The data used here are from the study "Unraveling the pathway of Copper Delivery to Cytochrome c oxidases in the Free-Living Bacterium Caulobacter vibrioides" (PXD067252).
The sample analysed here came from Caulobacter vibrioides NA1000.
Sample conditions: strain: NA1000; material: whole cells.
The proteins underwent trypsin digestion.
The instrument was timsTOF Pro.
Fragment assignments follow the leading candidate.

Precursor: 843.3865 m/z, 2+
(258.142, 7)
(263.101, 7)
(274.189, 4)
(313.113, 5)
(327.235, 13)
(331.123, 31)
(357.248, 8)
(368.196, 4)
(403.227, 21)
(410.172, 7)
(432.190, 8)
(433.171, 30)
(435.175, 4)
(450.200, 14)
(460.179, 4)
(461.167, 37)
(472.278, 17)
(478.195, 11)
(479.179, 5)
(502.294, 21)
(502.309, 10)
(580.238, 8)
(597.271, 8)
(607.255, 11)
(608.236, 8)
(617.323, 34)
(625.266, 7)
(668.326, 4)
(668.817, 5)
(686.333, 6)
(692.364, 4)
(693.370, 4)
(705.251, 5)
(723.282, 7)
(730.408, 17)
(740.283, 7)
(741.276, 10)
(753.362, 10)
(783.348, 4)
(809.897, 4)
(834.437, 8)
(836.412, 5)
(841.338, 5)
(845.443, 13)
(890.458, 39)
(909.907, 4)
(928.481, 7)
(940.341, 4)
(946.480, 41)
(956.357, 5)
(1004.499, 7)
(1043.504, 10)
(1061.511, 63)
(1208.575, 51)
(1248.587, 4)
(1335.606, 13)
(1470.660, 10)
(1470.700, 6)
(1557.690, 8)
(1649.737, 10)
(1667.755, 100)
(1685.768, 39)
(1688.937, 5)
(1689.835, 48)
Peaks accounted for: 274.189 y2 +VR; 403.227 y3 +E; 502.294 y4 +V; 617.323 y5 +D; 730.408 y6 +I; 845.443 y7 +D; 946.480 y8 +T; 1061.511 y9 +D; 1208.575 y10 +F; 1470.660 y12 +DF; 1557.690 y13 +S; 331.123 b3 +QSD; 478.195 b4 +F; 625.266 b5 +F; 740.283 b6 +D; 841.338 b7 +T; 956.357 b8 +D; 928.481 y8-H2O; 1043.504 y9-H2O; 313.113 b3-H2O; 460.179 b4-H2O; 461.167 b4-NH3; 607.255 b5-H2O; 608.236 b5-NH3; 1685.768 p; 263.101 internal DF; 410.172 internal DFF; 479.179 internal FDTD
Proposed peptide: QSDFFDTDIDVEVR
Confidence in the match: 99%
Monoisotopic mass: 1684.7580 Da
Mass error: +0.2 ppm
Bonds covered: 12 of 13
Protein match: GTP pyrophosphokinase rsh (spoT, A0A0H3C9W6)
Residues: 703-716
Organism: Caulobacter vibrioides
Neutral mass: 1684.758 Da